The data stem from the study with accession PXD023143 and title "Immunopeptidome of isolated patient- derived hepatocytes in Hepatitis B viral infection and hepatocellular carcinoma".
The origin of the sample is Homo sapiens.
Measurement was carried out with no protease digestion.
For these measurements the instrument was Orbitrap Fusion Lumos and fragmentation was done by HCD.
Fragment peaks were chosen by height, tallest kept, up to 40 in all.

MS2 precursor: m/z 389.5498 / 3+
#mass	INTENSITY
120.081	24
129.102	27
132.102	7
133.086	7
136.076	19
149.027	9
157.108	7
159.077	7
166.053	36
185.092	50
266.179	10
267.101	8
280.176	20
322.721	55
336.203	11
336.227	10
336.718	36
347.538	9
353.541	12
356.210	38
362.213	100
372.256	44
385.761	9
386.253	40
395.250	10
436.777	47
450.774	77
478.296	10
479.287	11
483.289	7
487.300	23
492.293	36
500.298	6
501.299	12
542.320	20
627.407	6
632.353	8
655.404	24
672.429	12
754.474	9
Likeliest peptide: RRVFIVETM[Oxidation]
Probability: 0.99
Calculated mass: 1165.6278 Da; Precursor mass error: -0.2 ppm; Bonds covered: 6 of 8; Protein match: ATP-dependent 6-phosphofructokinase, liver type (PFKL, P17858); Protein positions: 564-572; Protein's organism: Homo sapiens; Neutral mass: 1165.628 Da; Residues the ladder does not order: V3-F4
Peak annotations:
  450.774 b7^2
  386.253 b6^2
  492.293 b8-H2O^2
  166.053 y1
  336.718 b5^2
  120.081 imm. F
  655.404 b5-NH3
  542.320 b4-NH3
  280.176 b4^2
  672.429 b5
  501.299 b8^2
  395.250 b3-NH3
  754.474 b6-NH3
  267.101 y2
  157.108 b2^2